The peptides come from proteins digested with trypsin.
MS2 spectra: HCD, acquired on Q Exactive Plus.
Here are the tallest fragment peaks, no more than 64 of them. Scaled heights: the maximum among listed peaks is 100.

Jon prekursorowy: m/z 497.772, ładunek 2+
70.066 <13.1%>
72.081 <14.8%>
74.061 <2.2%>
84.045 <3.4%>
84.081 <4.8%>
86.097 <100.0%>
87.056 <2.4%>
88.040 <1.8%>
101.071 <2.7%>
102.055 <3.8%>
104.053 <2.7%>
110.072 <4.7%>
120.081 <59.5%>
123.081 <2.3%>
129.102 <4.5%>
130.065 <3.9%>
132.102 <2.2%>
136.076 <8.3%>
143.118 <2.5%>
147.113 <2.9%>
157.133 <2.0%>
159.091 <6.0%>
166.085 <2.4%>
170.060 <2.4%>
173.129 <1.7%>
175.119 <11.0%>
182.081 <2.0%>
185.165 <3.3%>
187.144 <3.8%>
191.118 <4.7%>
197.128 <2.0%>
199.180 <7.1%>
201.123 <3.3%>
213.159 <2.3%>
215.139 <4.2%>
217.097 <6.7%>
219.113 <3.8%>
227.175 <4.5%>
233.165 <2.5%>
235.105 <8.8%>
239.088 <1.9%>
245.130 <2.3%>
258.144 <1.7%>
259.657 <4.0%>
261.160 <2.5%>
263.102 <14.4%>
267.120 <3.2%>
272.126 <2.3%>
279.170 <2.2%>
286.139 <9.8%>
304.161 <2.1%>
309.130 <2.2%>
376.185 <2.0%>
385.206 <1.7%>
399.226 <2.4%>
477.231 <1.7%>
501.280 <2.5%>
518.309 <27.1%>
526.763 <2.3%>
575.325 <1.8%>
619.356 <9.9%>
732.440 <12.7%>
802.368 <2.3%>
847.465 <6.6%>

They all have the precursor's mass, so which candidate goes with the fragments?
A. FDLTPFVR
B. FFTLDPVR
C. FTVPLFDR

Option A. Matched b and y ions per candidate: 9 for A, 2 for B and 2 for C.

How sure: very strong
Fragment matches: 86.097: imm L/I; 120.081: imm F; 518.309: y4; 72.081: imm V; 263.102: b2; 70.066: imm P; 732.440: y6; 175.119: y1; 619.356: y5; 235.105: a2; 847.465: y7; 215.139: LT internal; 259.657: y4²⁺; 187.144: LT-CO internal; 501.280: y4-NH3; 245.130: PF internal; 74.061: imm T; 376.185: b3; 197.128: LT-H2O internal; 88.040: imm D; 477.231: b4